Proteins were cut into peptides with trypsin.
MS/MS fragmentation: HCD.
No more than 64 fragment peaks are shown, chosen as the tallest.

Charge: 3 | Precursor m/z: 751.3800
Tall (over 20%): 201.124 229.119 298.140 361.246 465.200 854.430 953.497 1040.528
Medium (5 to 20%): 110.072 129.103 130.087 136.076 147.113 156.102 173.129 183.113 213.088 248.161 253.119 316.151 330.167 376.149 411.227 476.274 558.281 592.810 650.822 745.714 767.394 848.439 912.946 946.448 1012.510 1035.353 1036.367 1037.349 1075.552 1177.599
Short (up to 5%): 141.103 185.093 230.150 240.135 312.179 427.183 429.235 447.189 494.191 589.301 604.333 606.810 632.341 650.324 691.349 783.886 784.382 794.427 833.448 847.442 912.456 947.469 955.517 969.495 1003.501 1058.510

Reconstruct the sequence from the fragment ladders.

Taking the precursor at m/z 751.3800 with its charge of 3+, we get a neutral mass of 2251.118 Da.

y series, read from the C-terminus, starting from water plus a proton (19.018):
y1 147.113: +128.095 = K
y2 248.161: +101.048 = T
y3 361.246: +113.085 = L/I
y4 476.274: +115.028 = D
y5 604.333: +128.059 = Q
y6 767.394: +163.061 = Y
y7 854.430: +87.036 = S
y8 953.497: +99.067 = V
y9 1040.528: +87.031 = S
y10 1177.599: +137.071 = H
Gap from the last y ion to MH+: 1074.53 = a gap, not read here

b ions in order from the N-terminus, measured from a proton (1.007):
b2 229.119: +228.112 = a gap (could be D + L/I, or E + V, or M + P, in either order)
b3 316.151: +87.032 = S
b4 429.235: +113.084 = L/I
b5 558.281: +129.046 = E
b7 833.448: +275.167 = a gap (could be F + K, in either order)
b9 1075.552: +242.104 = a gap (could be N + Q, in either order)

That gives {228.112}SLE{275.167}{242.104}HSVSYQDLTK; these steps do not settle the rest. Leu and Ile weigh the same, so both are written L.

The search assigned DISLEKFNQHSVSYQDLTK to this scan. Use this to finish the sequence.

- DI: calculated 228.111, observed 228.112
- KF: calculated 275.163, observed 275.167
- NQ: calculated 242.102, observed 242.104
The peptide's calculated mass is 2251.112 Da.

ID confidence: 0.99
Assigned peaks:
| m/z | ion |
|---|---|
| 147.113 | y1 |
| 248.161 | y2 |
| 361.246 | y3 |
| 476.274 | y4 |
| 604.333 | y5 |
| 767.394 | y6 |
| 854.430 | y7 |
| 953.497 | y8 |
| 1040.528 | y9 |
| 1177.599 | y10 |
| 589.301 | y10++ |
| 783.886 | y13++ |
| 912.456 | y15++ |
| 1012.510 | y17++ |
| 229.119 | b2 |
| 316.151 | b3 |
| 429.235 | b4 |
| 558.281 | b5 |
| 833.448 | b7 |
| 1075.552 | b9 |
| 606.810 | b10++ |
| 650.324 | b11++ |
| 946.448 | b16++ |
| 129.103 | y1-H2O |
| 130.087 | y1-NH3 |
| 230.150 | y2-H2O |
| 1003.501 | y17-H2O++ |
| 298.140 | b3-H2O |
| 411.227 | b4-H2O |
| 1058.510 | b9-NH3 |
| 691.349 | b12-NH3++ |
| 201.124 | a2 |
| 745.714 | precursor-NH3+++ |
| 330.167 | internal-SLE |
| 494.191 | internal-SYQD |
| 110.072 | immonium H |
| 136.076 | immonium Y |
| 784.382 | y13++ iso1 |